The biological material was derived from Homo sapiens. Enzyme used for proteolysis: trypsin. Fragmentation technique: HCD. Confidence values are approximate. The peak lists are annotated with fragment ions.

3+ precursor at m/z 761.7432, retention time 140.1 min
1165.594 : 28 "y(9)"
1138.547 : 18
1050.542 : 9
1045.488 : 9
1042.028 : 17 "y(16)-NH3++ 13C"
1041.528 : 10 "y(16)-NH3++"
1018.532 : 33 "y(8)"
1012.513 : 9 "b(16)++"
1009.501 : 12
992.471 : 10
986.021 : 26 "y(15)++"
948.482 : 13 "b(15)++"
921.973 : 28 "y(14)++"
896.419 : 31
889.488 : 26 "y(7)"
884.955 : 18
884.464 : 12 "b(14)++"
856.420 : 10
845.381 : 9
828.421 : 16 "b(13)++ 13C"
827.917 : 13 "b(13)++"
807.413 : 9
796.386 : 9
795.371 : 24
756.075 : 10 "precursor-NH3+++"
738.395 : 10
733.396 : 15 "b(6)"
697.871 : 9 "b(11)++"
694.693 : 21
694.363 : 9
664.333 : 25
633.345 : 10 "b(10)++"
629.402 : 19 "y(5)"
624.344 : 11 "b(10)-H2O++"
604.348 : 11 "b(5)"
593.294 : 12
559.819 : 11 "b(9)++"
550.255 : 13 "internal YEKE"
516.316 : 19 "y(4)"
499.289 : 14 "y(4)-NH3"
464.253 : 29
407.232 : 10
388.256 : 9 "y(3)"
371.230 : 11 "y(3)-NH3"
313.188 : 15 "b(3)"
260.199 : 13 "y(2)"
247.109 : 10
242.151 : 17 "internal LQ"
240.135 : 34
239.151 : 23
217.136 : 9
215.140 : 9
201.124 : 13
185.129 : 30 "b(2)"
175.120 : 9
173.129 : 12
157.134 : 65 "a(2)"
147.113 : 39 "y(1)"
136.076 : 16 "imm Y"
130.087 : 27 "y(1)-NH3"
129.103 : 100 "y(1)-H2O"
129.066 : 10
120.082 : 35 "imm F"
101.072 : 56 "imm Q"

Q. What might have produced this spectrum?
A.
- ALQKYEKEKFEEMIQQIK	99%

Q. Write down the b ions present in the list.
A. b2, b3, b5, b6, b9, b10, b11, b13, b14, b15 and b16.

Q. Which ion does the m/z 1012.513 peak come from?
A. The peak at m/z 1012.513 belongs to b(16)++, i.e. the first 16 residues (ALQKYEKEKFEEMIQQ), charge 2+.